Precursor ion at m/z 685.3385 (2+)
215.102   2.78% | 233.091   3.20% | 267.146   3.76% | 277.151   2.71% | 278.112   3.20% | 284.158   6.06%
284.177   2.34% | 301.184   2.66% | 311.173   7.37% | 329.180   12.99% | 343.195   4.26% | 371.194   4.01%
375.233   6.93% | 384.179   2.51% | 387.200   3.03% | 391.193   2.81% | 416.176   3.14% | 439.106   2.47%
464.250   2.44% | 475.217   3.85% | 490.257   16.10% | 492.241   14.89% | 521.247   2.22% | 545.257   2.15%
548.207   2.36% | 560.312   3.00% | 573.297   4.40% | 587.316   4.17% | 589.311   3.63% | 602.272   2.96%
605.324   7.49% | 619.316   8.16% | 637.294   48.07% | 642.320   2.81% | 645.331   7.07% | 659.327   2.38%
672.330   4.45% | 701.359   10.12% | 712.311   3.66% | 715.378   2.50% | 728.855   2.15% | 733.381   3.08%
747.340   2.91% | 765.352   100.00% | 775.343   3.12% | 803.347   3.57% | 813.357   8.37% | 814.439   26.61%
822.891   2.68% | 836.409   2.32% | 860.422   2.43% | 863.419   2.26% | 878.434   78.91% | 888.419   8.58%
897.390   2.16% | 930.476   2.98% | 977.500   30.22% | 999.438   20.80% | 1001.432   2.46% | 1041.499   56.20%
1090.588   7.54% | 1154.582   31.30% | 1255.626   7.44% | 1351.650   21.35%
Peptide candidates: {"NTLYLEM(ox)NSLR": "75%", "NTLYLEM(ox)SNLR": "25%"}
Peak labels, taking the likeliest candidate:
mz,ion
277.151,int LY
301.184,a3
311.173,b3-18
329.180,b3
375.233,y3
464.250,a4
475.217,b4-17
492.241,b4
521.247,y8^2
587.316,b5-18
605.324,b5
619.316,y10-18^2
747.340,y6-18
765.352,y6
814.439,y7-64
860.422,y7-18
878.434,y7
977.500,y8-64
1041.499,y8
1090.588,y9-64
1154.582,y9
1255.626,y10

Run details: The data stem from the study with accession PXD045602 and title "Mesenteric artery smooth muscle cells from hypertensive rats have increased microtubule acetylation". Species: Rattus norvegicus. Experimental condition: material: mesenteric artery; extract: anti-acetylated tubulin immunoprecipitation, trypsin and Glu-C digest. Digestion was done with trypsin. The mass spectrometer was timsTOF Pro. The software merged each recognised isotope cluster into one peak at charge 1.